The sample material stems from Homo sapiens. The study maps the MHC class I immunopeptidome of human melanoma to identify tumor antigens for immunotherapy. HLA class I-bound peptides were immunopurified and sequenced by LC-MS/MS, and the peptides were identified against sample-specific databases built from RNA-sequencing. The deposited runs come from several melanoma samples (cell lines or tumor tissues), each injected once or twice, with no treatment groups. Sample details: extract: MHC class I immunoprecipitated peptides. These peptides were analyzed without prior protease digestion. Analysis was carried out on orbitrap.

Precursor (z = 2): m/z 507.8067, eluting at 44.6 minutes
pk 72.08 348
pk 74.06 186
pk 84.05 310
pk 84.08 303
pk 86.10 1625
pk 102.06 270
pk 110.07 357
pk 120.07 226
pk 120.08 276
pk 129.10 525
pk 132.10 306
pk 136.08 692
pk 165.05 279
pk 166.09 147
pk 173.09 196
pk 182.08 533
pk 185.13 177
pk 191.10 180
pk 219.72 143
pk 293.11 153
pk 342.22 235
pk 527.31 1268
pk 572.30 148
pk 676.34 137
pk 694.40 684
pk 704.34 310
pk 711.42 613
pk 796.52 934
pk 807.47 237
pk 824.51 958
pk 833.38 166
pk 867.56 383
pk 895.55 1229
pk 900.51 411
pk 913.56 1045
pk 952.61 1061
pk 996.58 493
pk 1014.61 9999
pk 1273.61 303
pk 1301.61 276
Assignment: RVRDIAIAT
P(correct): 90%
Formula: C43H79N15O13
Calculated monoisotopic mass: 1013.5982 Da
Mass error: +0.7 ppm
Intensity explained: 67%
Neutral mass: 1013.599 Da
Order taken from the database: R1-D4, I5-A6
Labelled peaks: 72.08 (imm V); 74.06 (imm T); 86.10 (imm L/I); 102.06 (y1-H2O); 120.07 (y1); 173.09 (y2-H2O); 191.10 (y2); 527.31 (b4); 694.40 (b6-NH3); 711.42 (b6); 796.52 (a7); 807.47 (b7-NH3); 824.51 (b7); 895.55 (b8); 1014.61 (p)